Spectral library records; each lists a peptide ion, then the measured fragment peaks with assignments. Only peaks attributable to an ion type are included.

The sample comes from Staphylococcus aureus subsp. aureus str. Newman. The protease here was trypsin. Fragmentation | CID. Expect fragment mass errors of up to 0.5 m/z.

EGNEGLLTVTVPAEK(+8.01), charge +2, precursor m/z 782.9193
266.12 3 y2-H2O
452.26 100 y4
551.29 19 y5
582.24 15 b6-H2O
583.21 18 b6-NH3
600.38 9 b6
652.42 58 y6
695.38 13 b7-H2O
696.35 17 b7-NH3
713.34 11 b7
751.46 34 y7
752.44 3 y7 13C
774.00 8 p-H2O++
796.51 7 b8-H2O
814.31 6 b8
852.54 75 y8
895.48 22 b9-H2O
896.53 9 b9-H2O 13C
913.50 12 b9
947.73 4 y9-H2O
965.63 72 y9
996.57 12 b10-H2O
1014.57 9 b10
1060.69 7 y10-H2O
1095.55 32 b11-H2O
1113.64 14 b11
1135.73 19 y11
How sure: very high, 99%

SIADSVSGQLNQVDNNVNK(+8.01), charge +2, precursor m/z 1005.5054
482.31 10 y4
555.48 12 b6-H2O
596.37 9 y5
711.42 70 y6
793.47 13 y7-NH3
810.32 49 y7
905.56 30 y17++
938.59 31 y8
940.56 22 b10-H2O
958.54 20 b10
996.48 9 p-H2O++
1035.66 8 y9-NH3
1052.58 93 y9
1053.49 11 y9 13C
1072.40 16 b11
1165.77 45 y10
1182.75 10 b12-H2O
1281.81 28 b13-H2O
1282.89 12 b13-H2O 13C
1299.71 38 b13
1333.80 15 y12-NH3
1350.94 50 y12
1414.79 9 b14
1437.73 100 y13
1438.70 8 y13 13C
1528.95 9 b15
1536.98 8 y14
1742.08 14 b17
How sure: very high, 99%